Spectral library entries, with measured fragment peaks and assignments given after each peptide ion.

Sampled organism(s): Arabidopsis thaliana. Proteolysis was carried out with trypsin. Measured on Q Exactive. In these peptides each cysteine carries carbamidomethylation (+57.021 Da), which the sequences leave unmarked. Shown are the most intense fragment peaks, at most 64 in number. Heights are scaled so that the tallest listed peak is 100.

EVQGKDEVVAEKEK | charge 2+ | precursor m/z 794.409
[
129.102  100 y1-H2O+
147.113  13 y1+
183.113  21
186.124  8 internal GK
201.124  66 a2+
211.109  8 b2-H2O+
240.134  26
258.144  42 y2-H2O+
260.196  8
276.156  20 y2+
296.172  4
339.167  19 b3-H2O+
404.251  27 y3+
458.224  4 internal AEKE
502.324  37
533.290  12 y4+
578.140  8
604.328  35 y5+
616.827  8
629.053  7
631.651  8
634.651  12
639.310  8 b6-H2O+
640.300  13 b6-NH3+
654.037  8
661.477  17
663.767  13
663.905  7
664.403  15
666.241  4
671.352  20 y12-H2O++
671.844  38 y12-NH3++
676.706  4
679.378  8
680.853  27
698.363  9
703.403  30 y6+
717.426  8
717.882  7
721.242  4
725.856  13
729.312  8
729.928  9
730.583  8
746.636  7
747.276  8
748.693  7
749.188  13
752.203  7
752.341  8
760.441  4
764.746  7
773.436  12
785.410  16 precursor-H2O++
785.902  9 precursor-NH3++
802.472  4 y7+
860.055  7
885.430  4 b8+
931.507  18 y8+
1046.541  42 y9+
1231.662  38 y11+
1233.681  3
]
Conf.: high